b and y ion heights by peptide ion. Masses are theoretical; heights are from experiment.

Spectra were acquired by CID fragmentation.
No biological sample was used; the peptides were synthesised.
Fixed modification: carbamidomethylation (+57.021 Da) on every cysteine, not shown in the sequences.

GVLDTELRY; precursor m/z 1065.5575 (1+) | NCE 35
338.182   1 (y2)
385.208   1 (b4)
451.266   35 (y3)
486.256   1 (b5)
580.309   3 (y4)
615.298   5 (b6)
681.357   100 (y5)
728.383   2 (b7)
796.384   5 (y6)
884.484   27 (b8)
909.468   2 (y7)
1008.536   1 (y8)

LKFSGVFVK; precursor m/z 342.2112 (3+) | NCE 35
147.113   6 (y1)
195.131   1 (b3^2)
197.128   30 (y3^2)
238.647   2 (b4^2)
242.186   3 (b2)
246.181   18 (y2)
246.663   18 (y4^2)
267.158   3 (b5^2)
275.173   3 (y5^2)
316.692   22 (b6^2)
318.689   1 (y6^2)
389.255   1 (b3)
390.226   1 (b7^2)
392.224   10 (y7^2)
393.250   100 (y3)
456.271   41 (y8^2)
476.287   2 (b4)
492.318   6 (y4)
533.308   14 (b5)
549.340   4 (y5)
632.377   10 (b6)
636.372   1 (y6)
779.445   1 (b7)

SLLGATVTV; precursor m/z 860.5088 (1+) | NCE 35
314.207   2 (b3)
318.202   1 (y3)
371.229   2 (b4)
419.250   5 (y4)
442.266   20 (b5)
490.287   13 (y5)
543.314   28 (b6)
547.309   11 (y6)
642.382   100 (b7)
660.393   29 (y7)
743.430   64 (b8)
773.477   1 (y8)

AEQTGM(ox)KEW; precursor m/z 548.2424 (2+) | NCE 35
201.087   9 (b2)
205.097   36 (y1)
305.139   1 (y4^2)
329.146   9 (b3)
333.649   1 (y5^2)
334.140   3 (y2)
381.676   1 (b7^2)
384.173   1 (y6^2)
430.193   25 (b4)
446.197   19 (b8^2)
448.203   36 (y7^2)
462.235   14 (y3)
487.215   3 (b5)
512.724   4 (y8^2)
609.270   6 (y4)
634.250   7 (b6)
666.292   31 (y5)
762.345   9 (b7)
767.339   35 (y6)
891.388   100 (b8)
895.398   11 (y7)
1024.440   1 (y8)

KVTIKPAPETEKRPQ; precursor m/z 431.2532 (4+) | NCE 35
147.076   1 (y1)
165.113   1 (b3^2)
219.794   1 (y5^3)
223.155   1 (b6^3)
228.171   1 (b2)
244.129   1 (y2)
253.477   1 (y6^3)
264.666   4 (y4^2)
279.185   1 (b8^3)
285.702   2 (b5^2)
296.491   1 (y7^3)
328.842   2 (y8^3)
329.188   2 (y5^2)
329.218   2 (b3)
334.229   1 (b6^2)
352.521   1 (y9^3)
355.882   1 (b10^3)
369.747   2 (b7^2)
379.711   27 (y6^2)
384.872   100 (y10^3)
400.230   2 (y3)
418.274   5 (b8^2)
441.594   1 (b12^3)
442.302   9 (b4)
444.233   1 (y7^2)
465.265   1 (y12^3)
482.795   5 (b9^2)
492.759   44 (y8^2)
498.947   41 (y13^3)
525.979   15 (b14^3)
528.278   13 (y9^2)
528.325   13 (y4)
531.970   68 (y14^3)
570.397   8 (b5)
576.804   91 (y10^2)
597.840   1 (b11^2)
640.852   2 (y11^2)
657.368   1 (y5)
667.450   1 (b6)
697.394   1 (y12^2)
738.487   1 (b7)
747.917   1 (y13^2)
758.416   1 (y6)
797.452   1 (y14^2)
887.458   1 (y7)
964.583   1 (b9)
984.511   1 (y8)
1152.601   1 (y10)

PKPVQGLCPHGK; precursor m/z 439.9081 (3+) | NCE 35
147.113   1 (y1)
162.108   1 (b3^2)
171.100   1 (y3^2)
204.134   3 (y2)
219.627   1 (y4^2)
226.155   12 (b2)
275.671   1 (b5^2)
299.642   2 (y5^2)
304.182   4 (b6^2)
323.208   1 (b3)
341.193   2 (y3)
356.184   1 (y6^2)
360.724   2 (b7^2)
384.695   2 (y7^2)
422.276   4 (b4)
438.246   1 (y4)
448.724   2 (y8^2)
489.266   1 (b9^2)
498.258   1 (y9^2)
546.785   100 (y10^2)
550.335   2 (b5)
557.795   4 (b10^2)
586.306   1 (b11^2)
598.277   8 (y5)
607.356   1 (b6)
610.832   5 (y11^2)
711.361   1 (y6)
720.440   1 (b7)
768.382   6 (y7)
880.471   1 (b8)
896.441   2 (y8)
995.509   1 (y9)
1092.562   1 (y10)

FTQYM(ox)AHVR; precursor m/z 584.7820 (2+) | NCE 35
175.119   8 (y1)
241.645   1 (y4^2)
249.123   12 (b2)
274.187   22 (y2)
315.163   1 (y5^2)
377.182   10 (b3)
396.695   3 (y6^2)
411.246   34 (y3)
448.192   1 (b7^2)
460.724   57 (y7^2)
482.283   47 (y4)
511.248   39 (y8^2)
540.245   11 (b4)
629.319   45 (y5)
687.281   7 (b5)
758.318   7 (b6)
792.382   100 (y6)
895.377   19 (b7)
920.441   51 (y7)
994.445   23 (b8)
1021.488   4 (y8)

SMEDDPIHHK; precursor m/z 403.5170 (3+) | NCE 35
147.113   1 (y1)
211.119   1 (y3^2)
219.080   19 (b2)
284.172   1 (y2)
316.187   24 (y5^2)
348.122   3 (b3)
373.701   7 (y6^2)
421.231   2 (y3)
431.214   9 (y7^2)
463.149   3 (b4)
463.190   3 (b8^2)
495.736   100 (y8^2)
531.719   4 (b9^2)
534.315   1 (y4)
561.256   13 (y9^2)
578.176   8 (b5)
631.367   2 (y5)
675.229   1 (b6)
746.394   1 (y6)
788.313   1 (b7)

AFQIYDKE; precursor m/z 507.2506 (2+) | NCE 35
148.060   5 (y1)
219.113   32 (b2)
276.155   18 (y2)
277.626   2 (y4^2)
347.171   57 (b3)
391.182   26 (y3)
398.198   51 (y6^2)
433.724   11 (b7^2)
460.255   39 (b4)
471.732   9 (y7^2)
554.246   88 (y4)
623.319   18 (b5)
667.330   100 (y5)
738.346   28 (b6)
795.388   78 (y6)
866.441   37 (b7)
942.457   1 (y7)

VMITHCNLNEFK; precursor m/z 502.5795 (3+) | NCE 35
147.113   1 (y1)
147.594   1 (y2^2)
231.116   33 (b2)
269.137   1 (y4^2)
291.657   1 (b5^2)
294.181   10 (y2)
325.679   1 (y5^2)
344.200   3 (b3)
371.672   1 (b6^2)
382.701   1 (y6^2)
423.224   1 (y3)
428.694   2 (b7^2)
445.248   1 (b4)
462.716   5 (y7^2)
485.236   6 (b8^2)
531.245   12 (y8^2)
537.267   9 (y4)
542.257   1 (b9^2)
581.769   53 (y9^2)
582.307   53 (b5)
606.779   8 (b10^2)
650.351   2 (y5)
680.313   1 (b11^2)
703.831   100 (y11^2)
764.394   1 (y6)
856.380   2 (b7)
924.424   2 (y7)
969.464   1 (b8)
1083.507   1 (b9)